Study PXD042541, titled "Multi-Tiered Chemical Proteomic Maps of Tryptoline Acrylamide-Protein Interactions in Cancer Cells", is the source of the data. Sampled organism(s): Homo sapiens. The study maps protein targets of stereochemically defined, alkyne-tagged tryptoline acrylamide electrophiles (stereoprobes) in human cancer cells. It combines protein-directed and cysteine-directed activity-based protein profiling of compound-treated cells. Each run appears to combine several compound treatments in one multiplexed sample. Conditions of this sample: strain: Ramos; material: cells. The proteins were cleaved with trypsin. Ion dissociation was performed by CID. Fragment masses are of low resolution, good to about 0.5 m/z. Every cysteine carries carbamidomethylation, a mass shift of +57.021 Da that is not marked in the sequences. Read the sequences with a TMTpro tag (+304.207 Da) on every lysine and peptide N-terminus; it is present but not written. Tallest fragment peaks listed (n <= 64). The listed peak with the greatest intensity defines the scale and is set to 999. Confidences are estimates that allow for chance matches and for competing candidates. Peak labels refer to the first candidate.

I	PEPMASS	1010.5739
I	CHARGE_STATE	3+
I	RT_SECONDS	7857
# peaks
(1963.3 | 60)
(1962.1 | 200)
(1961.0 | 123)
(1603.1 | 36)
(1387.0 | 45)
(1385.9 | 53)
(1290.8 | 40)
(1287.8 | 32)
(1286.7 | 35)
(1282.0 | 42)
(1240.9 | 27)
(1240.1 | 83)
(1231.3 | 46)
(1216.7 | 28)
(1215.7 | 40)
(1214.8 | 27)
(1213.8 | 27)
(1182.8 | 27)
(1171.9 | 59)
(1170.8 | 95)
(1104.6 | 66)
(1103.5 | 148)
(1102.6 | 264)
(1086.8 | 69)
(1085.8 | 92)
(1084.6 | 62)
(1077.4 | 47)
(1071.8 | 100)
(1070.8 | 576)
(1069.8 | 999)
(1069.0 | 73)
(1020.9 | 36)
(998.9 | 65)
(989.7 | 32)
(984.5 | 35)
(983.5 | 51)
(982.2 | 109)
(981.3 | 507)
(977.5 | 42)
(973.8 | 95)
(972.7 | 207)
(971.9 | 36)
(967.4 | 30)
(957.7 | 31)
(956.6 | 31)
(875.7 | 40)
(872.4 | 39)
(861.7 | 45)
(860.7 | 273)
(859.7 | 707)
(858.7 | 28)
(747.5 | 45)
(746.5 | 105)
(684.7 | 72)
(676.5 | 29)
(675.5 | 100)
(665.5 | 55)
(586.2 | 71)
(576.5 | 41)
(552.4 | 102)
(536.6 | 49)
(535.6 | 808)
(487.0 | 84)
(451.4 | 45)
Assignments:
451.4	y1
552.4	y2
665.5	y3
875.7	y5
972.7	y6
487.0	y6^2+
1069.8	y7
535.6	y7^2+
1170.8	y8
586.2	y8^2+
576.5	b3
675.5	b4
746.5	b5
859.7	b6
956.6	b7
1085.8	b8
1213.8	b9
1385.9	b11
1961.0	b16
981.3	b16^2+
1240.1	b21^2+
684.7	b11-18^2+
676.5	b4 isotope
747.5	b5 isotope
860.7	b6 isotope
973.8	y6 isotope
1070.8	y7 isotope
1086.8	b8 isotope
1171.9	y8 isotope
1387.0	b11 isotope
Candidates:
1. ASLVALPEQTASEEETPPPLLTK | very strong
Modifications: only the fixed ones
Molecular formula: C123[13C]14H227N27[15N]4O44
Calculated mass: 3028.6829 Da
Precursor mass error: +5.6 ppm
Explained intensity: 74%
Organism: Homo sapiens
Order taken from the database: A1-L3, T10-A11, S12-E15, P19-L20